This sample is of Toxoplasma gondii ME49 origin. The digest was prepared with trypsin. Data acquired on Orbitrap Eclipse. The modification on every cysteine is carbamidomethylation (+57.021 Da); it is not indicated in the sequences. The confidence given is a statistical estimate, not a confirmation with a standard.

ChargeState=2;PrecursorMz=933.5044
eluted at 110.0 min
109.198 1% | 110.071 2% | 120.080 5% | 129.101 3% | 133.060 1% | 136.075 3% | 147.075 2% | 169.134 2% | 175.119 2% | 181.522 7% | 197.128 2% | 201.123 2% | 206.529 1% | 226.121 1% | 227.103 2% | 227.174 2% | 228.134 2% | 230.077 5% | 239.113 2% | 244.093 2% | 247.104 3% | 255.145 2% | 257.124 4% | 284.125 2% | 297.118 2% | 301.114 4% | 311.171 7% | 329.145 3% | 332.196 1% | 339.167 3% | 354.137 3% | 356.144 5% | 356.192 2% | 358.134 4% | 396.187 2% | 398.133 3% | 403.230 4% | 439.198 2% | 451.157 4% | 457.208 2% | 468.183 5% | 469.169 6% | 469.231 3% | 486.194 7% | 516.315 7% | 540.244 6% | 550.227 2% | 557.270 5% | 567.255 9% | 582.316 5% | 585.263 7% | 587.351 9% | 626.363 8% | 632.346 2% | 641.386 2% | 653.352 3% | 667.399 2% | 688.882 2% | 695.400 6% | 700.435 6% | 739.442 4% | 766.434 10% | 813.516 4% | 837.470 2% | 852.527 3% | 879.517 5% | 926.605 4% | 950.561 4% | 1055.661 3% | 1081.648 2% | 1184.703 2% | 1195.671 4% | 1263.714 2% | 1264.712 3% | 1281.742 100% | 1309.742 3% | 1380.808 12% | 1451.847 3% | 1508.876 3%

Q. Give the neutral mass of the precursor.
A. Computed: 1864.994 Da. Method: (m/z − 1.00728) × 2.

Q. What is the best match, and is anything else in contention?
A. GGDQGAVPEEILLALAGQK
Certainty: 99%

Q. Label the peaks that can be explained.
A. 129.101 -> y1-H2O, 169.134 -> VP-CO internal, 197.128 -> VP internal, 227.103 -> PE internal, 227.174 -> IL internal, 228.134 -> GAV internal, 230.077 -> b3, 244.093 -> DQ internal, 257.124 -> QGA internal, 301.114 -> GDQ internal, 332.196 -> y3, 356.144 -> PEE internal, 356.192 -> QGAV internal, 358.134 -> b4, 398.133 -> b5-NH3, 403.230 -> y4, 468.183 -> b6-H2O, 469.169 -> b6-NH3, 469.231 -> PEEI internal, 486.194 -> b6, 516.315 -> y5, 557.270 -> a7, 567.255 -> b7-H2O, 582.316 -> PEEIL internal, 585.263 -> b7, 587.351 -> y6, 695.400 -> PEEILL internal, 700.435 -> y7, 813.516 -> y8, 926.605 -> y9, 1264.712 -> y12-NH3, 1281.742 -> y12, 1380.808 -> y13, 1451.847 -> y14, 1508.876 -> y15

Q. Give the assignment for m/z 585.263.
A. m/z: 585.263 | Ion: b7 | Description: the first 7 residues (GGDQGAV), charge 1+

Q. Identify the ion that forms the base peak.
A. Assignment for m/z 1281.742: y12, i.e. the last 12 residues (PEEILLALAGQK), charge 1+.